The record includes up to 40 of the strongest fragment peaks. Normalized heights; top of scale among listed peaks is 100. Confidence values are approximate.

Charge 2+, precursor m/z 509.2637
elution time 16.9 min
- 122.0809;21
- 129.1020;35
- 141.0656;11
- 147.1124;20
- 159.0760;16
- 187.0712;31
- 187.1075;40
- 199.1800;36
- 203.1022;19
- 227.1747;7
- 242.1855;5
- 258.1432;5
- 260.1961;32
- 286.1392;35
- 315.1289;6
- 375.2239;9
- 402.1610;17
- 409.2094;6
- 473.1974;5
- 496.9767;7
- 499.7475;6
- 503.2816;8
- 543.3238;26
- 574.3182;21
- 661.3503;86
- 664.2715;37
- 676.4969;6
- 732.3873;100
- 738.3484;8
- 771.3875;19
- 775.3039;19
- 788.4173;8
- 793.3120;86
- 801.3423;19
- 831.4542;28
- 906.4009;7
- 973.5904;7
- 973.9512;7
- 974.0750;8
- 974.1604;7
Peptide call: ADVASAQDLK (confidence 99%)
Modified residues: none; Matched intensity: 52%; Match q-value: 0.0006
Peaks accounted for:
mz,ion
732.3873,y7
661.3503,y6
286.1392,b3
129.1020,y1-H2O
260.1961,y2
187.0712,b2
831.4542,y8
574.3182,y5
147.1124,y1
402.1610,int(SAQD)
159.0760,a2
375.2239,y3
503.2816,y4
315.1289,int(AQD)
258.1432,a3
242.1855,y2-H2O

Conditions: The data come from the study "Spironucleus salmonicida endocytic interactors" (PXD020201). The sample analysed here came from Spironucleus salmonicida. The sample: extract: native anti-HA co-immunoprecipitation eluate. Digestion enzyme: trypsin. Analysis was carried out on Orbitrap Fusion Lumos.